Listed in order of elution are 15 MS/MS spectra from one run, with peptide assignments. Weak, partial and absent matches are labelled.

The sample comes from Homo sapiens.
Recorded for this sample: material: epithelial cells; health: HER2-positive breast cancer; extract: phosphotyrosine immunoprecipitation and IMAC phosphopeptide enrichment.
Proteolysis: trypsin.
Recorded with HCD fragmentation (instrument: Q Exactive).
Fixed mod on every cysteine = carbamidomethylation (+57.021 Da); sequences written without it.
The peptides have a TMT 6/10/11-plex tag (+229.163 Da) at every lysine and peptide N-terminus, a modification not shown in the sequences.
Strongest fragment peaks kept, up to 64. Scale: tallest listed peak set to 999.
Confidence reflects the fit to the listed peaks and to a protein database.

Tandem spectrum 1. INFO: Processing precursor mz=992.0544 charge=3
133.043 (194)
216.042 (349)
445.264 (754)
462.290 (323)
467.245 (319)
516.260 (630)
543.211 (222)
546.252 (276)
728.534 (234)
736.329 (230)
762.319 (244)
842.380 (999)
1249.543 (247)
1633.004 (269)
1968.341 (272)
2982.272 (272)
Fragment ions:
  516.26 b4
  842.38 b8
  736.33 y6-CH4SO
  133.04 Imm-C(cam)
  216.04 Imm-Y(ph)
Matches:
  DGGGPGGDY[Phospho]AAM[Oxidation]GACPASEQGYEEM[Oxidation]R: 0.50
  DGGGPGGDYAAM[Oxidation]GACPASEQGY[Phospho]EEM[Oxidation]R: 0.05
The doubt is over which residue is modified.
Precursor neutral mass: 2973.141 Da

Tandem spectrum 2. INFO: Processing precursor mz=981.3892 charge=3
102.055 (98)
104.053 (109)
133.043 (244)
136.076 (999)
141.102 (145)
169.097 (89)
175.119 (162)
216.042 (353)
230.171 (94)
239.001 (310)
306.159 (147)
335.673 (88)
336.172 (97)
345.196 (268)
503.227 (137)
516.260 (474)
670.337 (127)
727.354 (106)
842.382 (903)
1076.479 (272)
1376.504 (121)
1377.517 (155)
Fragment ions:
  175.12 y1
  306.16 y2
  1376.50 y11
  345.20 b1
  516.26 b4
  670.34 b6
  727.35 b7
  842.38 b8
  1076.48 b10
  141.10 internal-PA-CO
  169.10 internal-PA
  102.06 Imm-E
  104.05 Imm-M
  133.04 Imm-C(cam)
  136.08 Imm-Y
  216.04 Imm-Y(ph)
  230.17 whole tag
  1377.52 y11+i
Matches:
  DGGGPGGDYAAMGACPASEQGY[Phospho]EEMR: 0.75
  DGGGPGGDYAAMGACPAS[Phospho]EQGYEEMR: 0.15
The doubt is over which residue is modified.
Taxon: Homo sapiens | Precursor neutral mass: 2941.146 Da

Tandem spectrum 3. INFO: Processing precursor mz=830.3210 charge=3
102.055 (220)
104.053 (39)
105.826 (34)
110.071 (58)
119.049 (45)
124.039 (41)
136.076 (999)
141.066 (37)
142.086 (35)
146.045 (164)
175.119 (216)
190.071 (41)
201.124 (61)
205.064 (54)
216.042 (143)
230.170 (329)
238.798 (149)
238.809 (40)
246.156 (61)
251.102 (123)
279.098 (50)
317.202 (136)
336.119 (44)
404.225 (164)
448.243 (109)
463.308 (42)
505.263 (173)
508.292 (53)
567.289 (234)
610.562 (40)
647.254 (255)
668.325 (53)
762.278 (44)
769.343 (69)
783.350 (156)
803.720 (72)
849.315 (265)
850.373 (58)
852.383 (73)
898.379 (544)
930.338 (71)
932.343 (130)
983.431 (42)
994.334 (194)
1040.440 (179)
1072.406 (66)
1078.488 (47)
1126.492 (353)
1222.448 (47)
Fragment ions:
  175.12 y1
  246.16 y2
  404.23 y4
  647.25 y5
  762.28 y6
  849.32 y7
  317.20 b1
  448.24 b2
  505.26 b3
  668.33 b4
  783.35 b5
  898.38 b6
  1126.49 b8
  205.06 internal-GM[Oxidation]
  251.10 internal-YD-CO
  279.10 internal-YD
  336.12 internal-GYD
  104.05 Imm-M
  136.08 Imm-Y
  216.04 Imm-Y(ph)
  230.17 whole tag
Matches:
  SMGYDDLDYGM[Oxidation]M[Oxidation]SDY[Phospho]GTAR: 0.95
Share of listed intensity explained: 65% | Bond coverage: 13 of 18 | Taxon: Homo sapiens | Precursor neutral mass: 2487.941 Da

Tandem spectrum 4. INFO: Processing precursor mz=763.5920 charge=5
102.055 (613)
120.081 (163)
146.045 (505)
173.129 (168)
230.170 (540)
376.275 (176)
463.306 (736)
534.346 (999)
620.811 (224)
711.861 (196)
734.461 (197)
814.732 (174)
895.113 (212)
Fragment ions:
  376.28 y1
  463.31 y2
  534.35 y3
  734.46 y5
  620.81 b6^2
  711.86 b8-H3PO4^2
  102.06 Imm-E
  230.17 whole tag
Matches:
  SKGHY[Phospho]EVT[Phospho]GSDDETGKLQGSGVSLASK: 0.20
  SKGHY[Phospho]EVTGSDDETGKLQGS[Phospho]GVSLASK: 0.10
  SKGHY[Phospho]EVTGS[Phospho]DDETGKLQGSGVSLASK: 0.10
  SKGHY[Phospho]EVTGSDDET[Phospho]GKLQGSGVSLASK: 0.05
The doubt is over which residue is modified.
Precursor neutral mass: 3812.924 Da

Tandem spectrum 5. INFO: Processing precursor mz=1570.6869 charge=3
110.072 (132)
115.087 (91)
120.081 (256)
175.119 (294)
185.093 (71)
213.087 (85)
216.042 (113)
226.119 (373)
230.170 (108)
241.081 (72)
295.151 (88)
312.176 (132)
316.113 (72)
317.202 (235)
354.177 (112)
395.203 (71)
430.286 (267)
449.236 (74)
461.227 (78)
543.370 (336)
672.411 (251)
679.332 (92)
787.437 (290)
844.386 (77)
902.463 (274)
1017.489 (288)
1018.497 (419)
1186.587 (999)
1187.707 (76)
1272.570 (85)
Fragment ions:
  175.12 y1
  312.18 y2
  449.24 y3
  461.23 y9^2
  1018.50 y10
  1186.59 y12
  317.20 b1
  430.29 b2
  543.37 b3
  672.41 b4
  787.44 b5
  902.46 b6
  1017.49 b7
  295.15 y2-NH3
  844.39 y16-H2O^2
  1272.57 b10-CH4SO
  185.09 internal-PD-CO
  213.09 internal-PD
  226.12 internal-PQ
  316.11 internal-DAE
  354.18 internal-PQQ
  110.07 Imm-H
  120.08 Imm-F
  216.04 Imm-Y(ph)
  230.17 whole tag
Matches:
  SLLEDDDM[Oxidation]GDLVDAEEY[Phospho]LVPQQGFFCPDPAPGAGGMVHHR: 0.90
Share of listed intensity explained: 93% | Bond coverage: 13 of 39 | Taxon: Homo sapiens | Precursor neutral mass: 4709.039 Da

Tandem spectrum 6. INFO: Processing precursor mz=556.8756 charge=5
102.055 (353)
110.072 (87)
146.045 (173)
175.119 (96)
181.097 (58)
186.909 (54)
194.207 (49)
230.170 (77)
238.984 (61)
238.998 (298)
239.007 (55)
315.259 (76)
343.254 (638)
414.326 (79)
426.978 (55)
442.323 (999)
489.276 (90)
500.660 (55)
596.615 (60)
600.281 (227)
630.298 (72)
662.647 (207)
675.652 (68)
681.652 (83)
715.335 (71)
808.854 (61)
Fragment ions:
  175.12 y1
  489.28 y4
  600.28 y9^2
  343.25 b1
  442.32 b2
  315.26 a1
  414.33 a2
  102.06 Imm-E
  110.07 Imm-H
  230.17 whole tag
Matches:
  LVPTGPTHREPS[Phospho]PVRY[Phospho]DNLSR: 0.60
  LVPT[Phospho]GPTHREPSPVRY[Phospho]DNLSR: 0.15
  LVPTGPT[Phospho]HREPSPVRY[Phospho]DNLSR: 0.10
The doubt is over which residue is modified.
Taxon: Homo sapiens | Precursor neutral mass: 2779.342 Da

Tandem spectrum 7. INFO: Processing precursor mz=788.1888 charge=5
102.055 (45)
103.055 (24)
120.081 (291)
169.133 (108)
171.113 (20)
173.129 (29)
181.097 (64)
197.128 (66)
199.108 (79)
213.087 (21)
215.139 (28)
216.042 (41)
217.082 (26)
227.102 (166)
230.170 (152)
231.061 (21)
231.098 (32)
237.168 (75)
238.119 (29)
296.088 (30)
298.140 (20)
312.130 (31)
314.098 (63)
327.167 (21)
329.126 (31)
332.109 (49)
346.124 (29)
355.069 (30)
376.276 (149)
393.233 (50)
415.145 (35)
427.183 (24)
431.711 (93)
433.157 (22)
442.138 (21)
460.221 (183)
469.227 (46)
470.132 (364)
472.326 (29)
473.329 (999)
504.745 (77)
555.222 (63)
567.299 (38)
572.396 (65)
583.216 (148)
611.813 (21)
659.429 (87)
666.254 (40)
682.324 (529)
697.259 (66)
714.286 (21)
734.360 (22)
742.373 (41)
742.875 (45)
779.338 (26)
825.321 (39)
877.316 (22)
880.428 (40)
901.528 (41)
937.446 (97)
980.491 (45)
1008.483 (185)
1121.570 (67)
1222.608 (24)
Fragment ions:
  376.28 y1
  473.33 y2
  237.17 y2^2
  572.40 y3
  659.43 y4
  901.53 y6
  742.37 y10^2
  393.23 b1
  567.30 b3
  682.32 b4
  880.43 b6
  937.45 b7
  1008.48 b8
  1121.57 b9
  1222.61 b10
  980.49 a8
  169.13 internal-PV-CO
  171.11 internal-PT-CO
  181.10 internal-PT-H2O
  197.13 internal-PV
  199.11 internal-PT
  213.09 internal-DP
  215.14 internal-LT
  217.08 internal-DT
  227.10 internal-PE
  231.06 internal-DD
  231.10 internal-TE
  314.10 internal-EDS-H2O
  327.17 internal-PTGA
  332.11 internal-EDS
  346.12 internal-TED
  433.16 internal-TEDS
  470.13 internal-PEY[Phospho]
  583.22 internal-PEY[Phospho]I
  666.25 internal-PVPEY[Phospho]
  697.26 internal-PEY[Phospho]IN
  779.34 internal-PVPEY[Phospho]I
  825.32 internal-PEY[Phospho]INQ
  102.06 Imm-E
  120.08 Imm-F
  216.04 Imm-Y(ph)
  230.17 whole tag
  742.88 y10^2+i
Matches:
  YSSDPTGALTEDSIDDTFLPVPEY[Phospho]INQSVPK: 0.90
Share of listed intensity explained: 84% | Bond coverage: 14 of 30 | Taxon: Homo sapiens | Precursor neutral mass: 3935.908 Da

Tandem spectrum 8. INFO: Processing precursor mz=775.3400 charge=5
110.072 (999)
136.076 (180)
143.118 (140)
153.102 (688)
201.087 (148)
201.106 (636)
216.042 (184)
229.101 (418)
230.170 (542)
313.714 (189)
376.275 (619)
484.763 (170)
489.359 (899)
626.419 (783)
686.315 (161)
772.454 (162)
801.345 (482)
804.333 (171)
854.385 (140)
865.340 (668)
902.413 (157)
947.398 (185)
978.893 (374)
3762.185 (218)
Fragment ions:
  376.28 y1
  489.36 y2
  626.42 y3
  313.71 y3^2
  484.76 y5^2
  902.41 y12^2
  865.34 b5
  804.33 b12^2
  978.89 b15^2
  686.32 b4-CH4SO
  801.35 b5-CH4SO
  201.09 internal-AE
  201.11 internal-PM-CO
  229.10 internal-PM
  110.07 Imm-H
  136.08 Imm-Y
  216.04 Imm-Y(ph)
  230.17 whole tag
Matches:
  EM[Oxidation]EDDPAGHHNEYEGIPMAEEYDY[Phospho]VHLK: 0.75
  EM[Oxidation]EDDPAGHHNEYEGIPMAEEY[Phospho]DYVHLK: 0.10
The doubt is over which residue is modified.
Taxon: Homo sapiens | Precursor neutral mass: 3871.664 Da

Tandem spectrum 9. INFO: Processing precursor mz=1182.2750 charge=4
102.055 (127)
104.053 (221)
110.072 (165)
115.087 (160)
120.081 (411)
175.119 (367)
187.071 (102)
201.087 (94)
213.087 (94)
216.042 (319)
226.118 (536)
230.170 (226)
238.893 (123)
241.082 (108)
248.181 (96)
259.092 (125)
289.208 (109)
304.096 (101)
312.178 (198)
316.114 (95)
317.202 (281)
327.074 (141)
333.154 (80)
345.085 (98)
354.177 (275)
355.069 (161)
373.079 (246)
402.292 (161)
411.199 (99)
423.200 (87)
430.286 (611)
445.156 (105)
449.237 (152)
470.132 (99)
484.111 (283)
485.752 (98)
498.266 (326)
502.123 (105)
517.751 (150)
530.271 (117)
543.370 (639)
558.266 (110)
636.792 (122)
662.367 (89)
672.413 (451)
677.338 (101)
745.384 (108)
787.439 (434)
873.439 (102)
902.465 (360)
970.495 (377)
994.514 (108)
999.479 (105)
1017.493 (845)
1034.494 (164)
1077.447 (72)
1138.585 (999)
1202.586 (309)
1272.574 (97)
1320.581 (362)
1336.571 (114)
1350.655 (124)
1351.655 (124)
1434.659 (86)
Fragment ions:
  175.12 y1
  312.18 y2
  449.24 y3
  1034.49 y10
  517.75 y10^2
  1202.59 y12
  317.20 b1
  430.29 b2
  543.37 b3
  672.41 b4
  787.44 b5
  902.47 b6
  1017.49 b7
  1336.57 b10
  745.38 y7-CH4SO
  873.44 y9-CH4SO
  970.50 y10-CH4SO
  485.75 y10-CH4SO^2
  1138.59 y12-CH4SO
  999.48 b7-H2O
  1272.57 b10-CH4SO
  289.21 a1
  402.29 a2
  187.07 internal-DA
  201.09 internal-AE
  213.09 internal-PD
  226.12 internal-PQ
  241.08 internal-EE-H2O
  259.09 internal-EE
  316.11 internal-DAE
  333.15 internal-QGF
  345.09 internal-EY[Phospho]-CO
  354.18 internal-PQQ
  355.07 internal-EY[Phospho]-H2O
  373.08 internal-EY[Phospho]
  411.20 internal-PQQG
  445.16 internal-DAEE
  484.11 internal-EEY[Phospho]-H2O
  502.12 internal-EEY[Phospho]
  558.27 internal-PQQGF
  102.06 Imm-E
  104.05 Imm-M
  110.07 Imm-H
  120.08 Imm-F
  216.04 Imm-Y(ph)
  230.17 whole tag
Matches:
  SLLEDDDM[Oxidation]GDLVDAEEY[Phospho]LVPQQGFFCPDPAPGAGGM[Oxidation]VHHR: 0.80
Precursor neutral mass: 4725.071 Da

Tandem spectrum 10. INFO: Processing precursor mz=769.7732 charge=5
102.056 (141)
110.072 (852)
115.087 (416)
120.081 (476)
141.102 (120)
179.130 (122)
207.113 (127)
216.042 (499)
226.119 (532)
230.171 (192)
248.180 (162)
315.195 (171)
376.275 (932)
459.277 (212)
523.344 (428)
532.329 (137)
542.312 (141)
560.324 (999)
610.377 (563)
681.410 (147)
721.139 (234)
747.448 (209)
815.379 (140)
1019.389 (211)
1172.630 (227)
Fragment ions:
  376.28 y1
  523.34 y2
  610.38 y3
  681.41 y4
  459.28 b2
  560.32 b3
  542.31 b3-H2O
  532.33 a3
  226.12 internal-PQ
  102.06 Imm-E
  120.08 Imm-F
  216.04 Imm-Y(ph)
  230.17 whole tag
Matches:
  TQTPPVS[Phospho]PAPQPTEERLPSSPVY[Phospho]EDAASFK: 0.30
  TQTPPVS[Phospho]PAPQPTEERLPSS[Phospho]PVYEDAASFK: 0.15
The doubt is over which residue is modified.
Precursor neutral mass: 3843.830 Da

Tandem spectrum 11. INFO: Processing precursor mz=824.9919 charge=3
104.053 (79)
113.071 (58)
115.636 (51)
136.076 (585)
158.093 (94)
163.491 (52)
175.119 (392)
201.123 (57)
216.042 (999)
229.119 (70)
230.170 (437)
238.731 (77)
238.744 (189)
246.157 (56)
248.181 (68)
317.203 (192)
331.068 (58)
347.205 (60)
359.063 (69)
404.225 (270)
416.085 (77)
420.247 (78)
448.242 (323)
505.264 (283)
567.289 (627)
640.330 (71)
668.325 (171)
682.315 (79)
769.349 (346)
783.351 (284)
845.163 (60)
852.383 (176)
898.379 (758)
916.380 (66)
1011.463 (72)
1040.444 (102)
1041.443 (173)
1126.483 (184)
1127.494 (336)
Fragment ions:
  175.12 y1
  246.16 y2
  347.21 y3
  404.23 y4
  567.29 y5
  682.32 y6
  769.35 y7
  916.38 y8
  317.20 b1
  448.24 b2
  505.26 b3
  668.33 b4
  783.35 b5
  898.38 b6
  1011.46 b7
  1126.48 b8
  158.09 y1-NH3
  852.38 y8-CH4SO
  1040.44 y10-CH4SO
  420.25 a2
  640.33 a4
  201.12 internal-DL-CO
  229.12 internal-DL
  331.07 internal-DY[Phospho]-CO
  359.06 internal-DY[Phospho]
  416.09 internal-DY[Phospho]G
  104.05 Imm-M
  136.08 Imm-Y
  216.04 Imm-Y(ph)
  230.17 whole tag
Matches:
  SMGYDDLDY[Phospho]GMM[Oxidation]SDYGTAR: 0.85
  SMGYDDLDY[Phospho]GM[Oxidation]MSDYGTAR: 0.15
The doubt is over which residue is modified.
Share of listed intensity explained: 87% | Bond coverage: 16 of 18 | Taxon: Homo sapiens | Precursor neutral mass: 2471.954 Da

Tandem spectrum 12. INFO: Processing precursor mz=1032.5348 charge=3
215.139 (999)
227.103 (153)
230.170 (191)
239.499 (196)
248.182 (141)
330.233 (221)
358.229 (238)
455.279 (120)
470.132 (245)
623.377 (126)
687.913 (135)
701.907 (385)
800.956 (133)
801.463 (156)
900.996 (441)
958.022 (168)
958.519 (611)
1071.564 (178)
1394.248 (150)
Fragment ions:
  215.14 y2
  358.23 b2
  455.28 b3
  701.91 b10^2
  800.96 b12^2
  901.00 b14^2
  958.02 b15^2
  330.23 a2
  227.10 internal-PE
  470.13 internal-PEY[Phospho]
  230.17 whole tag
  801.46 b12^2+i
Matches:
  GAPPSTFKGTPTAENPEY[Phospho]LGLDVPV: 0.90
Share of listed intensity explained: 69% | Bond coverage: 7 of 24 | Taxon: Homo sapiens | Precursor neutral mass: 3094.583 Da

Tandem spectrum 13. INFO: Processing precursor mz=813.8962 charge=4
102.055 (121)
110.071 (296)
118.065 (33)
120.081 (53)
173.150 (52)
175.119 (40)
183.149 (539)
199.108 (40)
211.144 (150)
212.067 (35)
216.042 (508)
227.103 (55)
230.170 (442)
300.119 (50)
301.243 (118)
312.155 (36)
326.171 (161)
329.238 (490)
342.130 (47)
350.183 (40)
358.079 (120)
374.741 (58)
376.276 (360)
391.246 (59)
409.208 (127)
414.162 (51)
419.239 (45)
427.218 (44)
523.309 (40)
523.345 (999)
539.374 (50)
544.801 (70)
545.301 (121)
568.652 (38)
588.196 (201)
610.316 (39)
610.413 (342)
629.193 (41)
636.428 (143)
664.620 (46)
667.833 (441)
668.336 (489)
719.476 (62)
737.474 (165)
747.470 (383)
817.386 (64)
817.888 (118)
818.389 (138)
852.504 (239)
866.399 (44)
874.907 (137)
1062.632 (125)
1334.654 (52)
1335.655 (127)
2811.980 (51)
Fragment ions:
  376.28 y1
  523.35 y2
  636.43 y3
  737.47 y4
  852.50 y5
  1062.63 y7
  329.24 b1
  539.37 b3
  610.41 b4
  747.47 b5
  544.80 b8^2
  610.32 b9^2
  1334.65 b10
  667.83 b10^2
  817.39 b13^2
  523.31 y7-NH3^2
  301.24 a1
  719.48 a5
  183.15 internal-PL-CO
  199.11 internal-PE-CO
  211.14 internal-PL
  227.10 internal-PE
  300.12 internal-DPS
  326.17 internal-PID
  342.13 internal-PED
  358.08 internal-NY[Phospho]
  414.16 internal-PSDN
  419.24 internal-PLAH
  427.22 internal-PIDT
  588.20 internal-PEDMD
  102.06 Imm-E
  110.07 Imm-H
  120.08 Imm-F
  216.04 Imm-Y(ph)
  230.17 whole tag
  668.34 b10^2+i
  817.89 b13^2+i
  818.39 b13^2+2i
Matches:
  VPLAHPEDMDPSDNY[Phospho]AEPIDTIFK: 0.98
Share of listed intensity explained: 88% | Bond coverage: 14 of 23 | Taxon: Homo sapiens | Precursor neutral mass: 3251.556 Da

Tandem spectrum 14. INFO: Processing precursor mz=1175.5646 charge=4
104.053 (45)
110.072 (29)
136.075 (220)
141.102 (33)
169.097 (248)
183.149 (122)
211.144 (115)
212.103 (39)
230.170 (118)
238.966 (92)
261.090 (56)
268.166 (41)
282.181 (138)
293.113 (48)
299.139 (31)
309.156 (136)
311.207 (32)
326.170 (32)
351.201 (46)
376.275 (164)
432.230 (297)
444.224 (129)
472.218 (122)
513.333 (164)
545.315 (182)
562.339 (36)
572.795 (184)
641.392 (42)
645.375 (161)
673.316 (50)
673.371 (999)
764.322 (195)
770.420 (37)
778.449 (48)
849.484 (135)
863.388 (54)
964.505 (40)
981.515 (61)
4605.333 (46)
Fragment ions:
  376.28 y1
  513.33 y2
  641.39 y3
  778.45 y4
  849.48 y5
  964.51 y6
  432.23 b2
  545.32 b3
  673.37 b4
  770.42 b5
  981.52 b7
  645.38 a4
  141.10 internal-AP-CO
  169.10 internal-AP
  183.15 internal-PL-CO
  211.14 internal-PL
  212.10 internal-PN
  261.09 internal-ME
  268.17 internal-PAV
  282.18 internal-PLA
  293.11 internal-YE
  309.16 internal-PPN
  326.17 internal-DPL
  472.22 internal-PPNY
  764.32 internal-PPNYYE
  104.05 Imm-M
  110.07 Imm-H
  136.08 Imm-Y
  230.17 whole tag
Matches:
  SDLQPPNYYEVMEFDPLAPAVTTEAIY[Phospho]EEIDAHQHK: 0.40
  SDLQPPNYY[Phospho]EVMEFDPLAPAVTTEAIYEEIDAHQHK: 0.25
  SDLQPPNYYEVMEFDPLAPAVT[Phospho]TEAIYEEIDAHQHK: 0.10
  SDLQPPNYYEVMEFDPLAPAVTT[Phospho]EAIYEEIDAHQHK: 0.10
The doubt is over which residue is modified.
Taxon: Homo sapiens | Precursor neutral mass: 4698.229 Da

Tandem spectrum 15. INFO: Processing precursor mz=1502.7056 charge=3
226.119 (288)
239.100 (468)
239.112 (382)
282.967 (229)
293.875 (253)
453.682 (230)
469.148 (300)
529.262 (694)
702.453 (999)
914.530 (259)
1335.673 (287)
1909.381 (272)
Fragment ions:
  529.26 y5
  702.45 b2
  914.53 b4
  226.12 internal-PQ
  469.15 internal-PQY[Phospho]
Matches:
  KDPDERPTFEYIQSFLEDYFTATEPQY[Phospho]QPGENL: 0.10
  KDPDERPTFEY[Phospho]IQSFLEDYFTATEPQYQPGENL: 0.10
  KDPDERPTFEYIQSFLEDY[Phospho]FTATEPQYQPGENL: 0.10
  KDPDERPTFEYIQSFLEDYFTAT[Phospho]EPQYQPGENL: 0.10
The doubt is over which residue is modified.
Precursor neutral mass: 4505.095 Da